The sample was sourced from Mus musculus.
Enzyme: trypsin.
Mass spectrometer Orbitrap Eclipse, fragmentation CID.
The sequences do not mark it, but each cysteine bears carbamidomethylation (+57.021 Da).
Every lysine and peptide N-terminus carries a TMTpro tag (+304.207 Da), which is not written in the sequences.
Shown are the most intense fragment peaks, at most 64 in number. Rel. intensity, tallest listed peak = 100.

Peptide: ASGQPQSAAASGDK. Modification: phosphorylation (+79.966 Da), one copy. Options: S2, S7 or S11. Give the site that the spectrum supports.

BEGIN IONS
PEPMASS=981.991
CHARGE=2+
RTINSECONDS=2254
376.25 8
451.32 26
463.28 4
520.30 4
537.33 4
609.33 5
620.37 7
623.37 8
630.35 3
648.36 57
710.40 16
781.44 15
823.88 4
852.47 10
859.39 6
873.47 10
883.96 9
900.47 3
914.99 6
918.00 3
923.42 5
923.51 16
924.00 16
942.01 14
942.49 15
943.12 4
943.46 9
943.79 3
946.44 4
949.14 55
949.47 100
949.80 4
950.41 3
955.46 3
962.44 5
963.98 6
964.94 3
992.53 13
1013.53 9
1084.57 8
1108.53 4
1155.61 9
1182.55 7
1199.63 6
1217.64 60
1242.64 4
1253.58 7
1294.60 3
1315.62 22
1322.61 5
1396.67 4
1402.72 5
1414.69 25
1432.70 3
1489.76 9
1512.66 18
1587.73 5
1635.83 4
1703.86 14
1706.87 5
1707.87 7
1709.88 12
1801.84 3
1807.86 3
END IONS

The observation of y4 at 710.40, y5 at 781.44 and y7 at 923.51 is consistent with S7 and inconsistent with S11. The evidence from b4 at 648.36, b6 at 873.47 and y10 at 1315.62 fits S7 and not S2. Site = S7; peptide = ASGQPQS[+79.9663]AAASGDK.

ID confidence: confident
What each peak is: 1217.64 = y10-H3PO4 | 648.36 = b4 | 451.32 = y1 | 1414.69 = b13-H3PO4 | 1315.62 = y10 | 1512.66 = b13 | 923.51 = y7 | 710.40 = y4 | 942.49 = b7-H3PO4 | 781.44 = y5 | 992.53 = y8-H3PO4 | 852.47 = y6 | 873.47 = b6 | 1489.76 = y13-H3PO4 | 1013.53 = b8-H3PO4 | 1155.61 = b10-H3PO4 | 376.25 = b1 | 1084.57 = b9-H3PO4 | 623.37 = y3 | 1182.55 = b9 | 1253.58 = b10 | 620.37 = a4 | 1402.72 = y12-H3PO4 | 1587.73 = y13 | 1322.61 = b11-H2O | 609.33 = y10-H3PO4 2+ | 520.30 = b3 | 1242.64 = b11-H3PO4 | 463.28 = b2 | 630.35 = b4-H2O